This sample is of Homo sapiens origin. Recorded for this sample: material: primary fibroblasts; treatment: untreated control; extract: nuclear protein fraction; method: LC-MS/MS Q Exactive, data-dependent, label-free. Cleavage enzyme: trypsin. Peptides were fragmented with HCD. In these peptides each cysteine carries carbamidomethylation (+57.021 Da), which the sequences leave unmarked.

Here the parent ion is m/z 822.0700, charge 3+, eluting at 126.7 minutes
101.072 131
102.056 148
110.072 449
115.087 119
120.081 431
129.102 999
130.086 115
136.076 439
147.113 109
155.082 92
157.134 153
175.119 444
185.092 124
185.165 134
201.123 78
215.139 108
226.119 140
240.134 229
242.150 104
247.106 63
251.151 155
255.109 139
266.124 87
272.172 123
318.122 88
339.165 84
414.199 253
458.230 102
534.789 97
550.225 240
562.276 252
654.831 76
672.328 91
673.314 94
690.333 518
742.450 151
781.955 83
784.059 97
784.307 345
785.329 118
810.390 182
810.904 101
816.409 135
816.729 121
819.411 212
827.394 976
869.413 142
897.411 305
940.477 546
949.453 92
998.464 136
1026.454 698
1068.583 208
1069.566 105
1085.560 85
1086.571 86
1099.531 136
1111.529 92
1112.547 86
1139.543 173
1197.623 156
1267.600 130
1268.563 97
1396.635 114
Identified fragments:
y1 +R 175.119
y4 +NIC 562.276
y5 +Q 690.333
y6 +H 827.394
y6++ 414.199
y7 +L 940.477
y8 +K 1068.583
y8++ 534.789
y9 +E 1197.623
b4 550.225
b7 +SFI 897.411
b8 +E 1026.454
b9 +L 1139.543
b10 +Q 1267.600
b11 +E 1396.635
b13++ +KL 819.411
y2-NH3 318.122
y5-NH3 673.314
y10-NH3++ 654.831
b2-NH3 255.109
b13-NH3++ 810.904
a7 869.413
a8 998.464
int. LQ 242.150
int. LH 251.151
int. HQ 266.124
imm. Q 101.072
imm. E 102.056
imm. H 110.072
imm. F 120.081
imm. Y 136.076
Proposed peptides: {"DRYDSFIELQEKLHQNICR": "99%"}
Elemental formula: C106H166N32O34S
Error: -3.4 ppm
Explained intensity: 62%
Backbone bonds with an ion: 11 of 18
Protein: Phenylalanine--tRNA ligase beta subunit (FARSB, Q9NSD9)
Species: Homo sapiens
Precursor neutral mass: 2463.188 Da
Residues whose order the peaks leave open: D1-D4, S5-I7, N16-C18